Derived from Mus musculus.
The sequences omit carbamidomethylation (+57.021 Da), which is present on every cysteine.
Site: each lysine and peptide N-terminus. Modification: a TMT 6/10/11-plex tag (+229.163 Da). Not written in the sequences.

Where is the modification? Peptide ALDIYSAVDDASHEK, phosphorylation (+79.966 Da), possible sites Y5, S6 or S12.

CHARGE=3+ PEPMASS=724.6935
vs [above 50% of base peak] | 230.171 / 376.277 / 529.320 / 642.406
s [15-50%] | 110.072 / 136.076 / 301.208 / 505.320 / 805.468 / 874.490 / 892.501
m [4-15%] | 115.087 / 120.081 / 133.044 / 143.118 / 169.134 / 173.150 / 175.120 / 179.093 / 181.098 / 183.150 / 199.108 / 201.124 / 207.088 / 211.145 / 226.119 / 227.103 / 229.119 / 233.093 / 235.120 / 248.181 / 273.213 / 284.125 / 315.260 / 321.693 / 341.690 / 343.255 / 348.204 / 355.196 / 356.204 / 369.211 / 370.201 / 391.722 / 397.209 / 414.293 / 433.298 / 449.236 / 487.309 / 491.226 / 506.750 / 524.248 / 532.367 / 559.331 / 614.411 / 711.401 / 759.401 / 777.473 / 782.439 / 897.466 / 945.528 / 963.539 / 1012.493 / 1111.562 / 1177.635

Supporting ion data: b6 at 892.501, b7 at 963.539 and b9 at 1177.635. Fit: S12, not S6. b5 at 805.468, b6 at 892.501 and b7 at 963.539 can be explained by S12 but not by Y5. The site is S12, and the peptide is written ALDIYSAVDDAS(+79.97)HEK.

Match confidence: 99%
Fragment matches: y1 376.277, y2 505.320, y3^2+ 321.693, b1 301.208, b2 414.293, b3 529.320, b4 642.406, b5 805.468, b6 892.501, b7 963.539, b9 1177.635, y2-H2O 487.309, y4-H3PO4 711.401, y4-H3PO4^2+ 356.204, y5-H3PO4 782.439, y5-H3PO4^2+ 391.722, y6-H3PO4 897.466, y6-H3PO4^2+ 449.236, y7-H3PO4 1012.493, y7-H3PO4^2+ 506.750, y8-H3PO4 1111.562, b6-H2O 874.490, b7-H2O 945.528, a1 273.213, a4 614.411, a5 777.473, internal-LD-CO 201.124, internal-LD 229.119, immonium H 110.072, immonium Y 136.076, tag ion 230.171